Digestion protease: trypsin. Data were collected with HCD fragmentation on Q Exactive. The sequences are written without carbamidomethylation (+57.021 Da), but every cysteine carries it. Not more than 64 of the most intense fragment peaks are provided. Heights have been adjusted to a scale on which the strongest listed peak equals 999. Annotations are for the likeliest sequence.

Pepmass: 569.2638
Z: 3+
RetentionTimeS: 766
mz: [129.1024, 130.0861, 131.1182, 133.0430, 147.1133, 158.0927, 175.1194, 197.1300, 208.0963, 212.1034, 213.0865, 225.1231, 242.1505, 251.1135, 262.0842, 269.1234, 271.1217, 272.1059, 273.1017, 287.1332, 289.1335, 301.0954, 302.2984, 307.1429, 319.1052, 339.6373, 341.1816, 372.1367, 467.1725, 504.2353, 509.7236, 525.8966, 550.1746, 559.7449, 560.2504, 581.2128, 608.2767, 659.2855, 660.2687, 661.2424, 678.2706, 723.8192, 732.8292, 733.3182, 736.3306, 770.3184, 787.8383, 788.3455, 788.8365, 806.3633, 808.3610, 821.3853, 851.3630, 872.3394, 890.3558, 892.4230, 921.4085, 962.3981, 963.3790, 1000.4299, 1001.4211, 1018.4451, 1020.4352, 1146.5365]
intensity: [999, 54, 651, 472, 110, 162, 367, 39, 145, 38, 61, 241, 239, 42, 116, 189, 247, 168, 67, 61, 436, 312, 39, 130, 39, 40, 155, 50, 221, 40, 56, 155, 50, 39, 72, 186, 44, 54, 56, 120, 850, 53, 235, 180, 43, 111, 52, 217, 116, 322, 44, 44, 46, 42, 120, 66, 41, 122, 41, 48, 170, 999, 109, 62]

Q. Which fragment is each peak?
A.
147.1133,y1
307.1429,y2
467.1725,y3
581.2128,y4
678.2706,y5
339.6373,y5^2
806.3633,y6
1018.4451,y8
509.7236,y8^2
1146.5365,y9
732.8292,y12^2
242.1505,b2
560.2504,b5
129.1024,y1-18
130.0861,y1-17
289.1335,y2-18
661.2424,y5-17
1000.4299,y8-18
1001.4211,y8-17
723.8192,y12-18^2
787.8383,y13-18^2
788.3455,y13-17^2
225.1231,b2-17
212.1034,internal PN
213.0865,internal PD
262.0842,internal TC
269.1234,internal QGT-18
287.1332,internal QGT
301.0954,internal GTC-18
319.1052,internal GTC
341.1816,internal KPD
133.0430,C(cam) immonium

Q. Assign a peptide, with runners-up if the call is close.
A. LQGTCKPDKPNCCK (prob. 99%)

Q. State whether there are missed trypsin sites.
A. None were missed.

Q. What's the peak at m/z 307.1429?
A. The signal at m/z 307.1429 is annotated y2: the last 2 residues (CK), charge 1+.